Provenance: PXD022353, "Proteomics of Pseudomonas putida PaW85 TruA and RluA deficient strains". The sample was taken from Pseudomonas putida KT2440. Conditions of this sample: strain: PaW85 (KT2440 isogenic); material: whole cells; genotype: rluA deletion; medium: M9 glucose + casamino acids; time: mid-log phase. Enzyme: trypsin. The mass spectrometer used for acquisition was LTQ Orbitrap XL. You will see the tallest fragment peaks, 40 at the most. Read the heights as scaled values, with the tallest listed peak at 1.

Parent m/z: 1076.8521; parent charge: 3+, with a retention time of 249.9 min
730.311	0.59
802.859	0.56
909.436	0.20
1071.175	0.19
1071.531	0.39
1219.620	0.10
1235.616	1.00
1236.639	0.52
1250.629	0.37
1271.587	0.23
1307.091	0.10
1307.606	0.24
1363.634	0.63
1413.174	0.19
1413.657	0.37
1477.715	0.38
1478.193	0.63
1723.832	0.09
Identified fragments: 730.311: b6, 802.859: b14^2, 1271.587: b22^2, 1307.091: b23^2 +A, 1363.634: b24^2 +I, 1413.174: b25^2 +V, 1477.715: b26^2 +E, 1071.175: precursor-NH3^3
Sequence: [Gln->pyro-Glu]-QRFEADARQEAFGDLVQASFYEAIVEQK, fairly high
Chemical formula: C144H214N38O47
Precursor mass error: -5.5 ppm
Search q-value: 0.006
From protein: Trigger factor (tig, Q88KJ1)
Location: 56-83
Organism: Pseudomonas putida
Precursor neutral mass: 3227.534 Da
Stretches of unproven order: Q1-D6, A7-D14, L15-E22, Q27-K28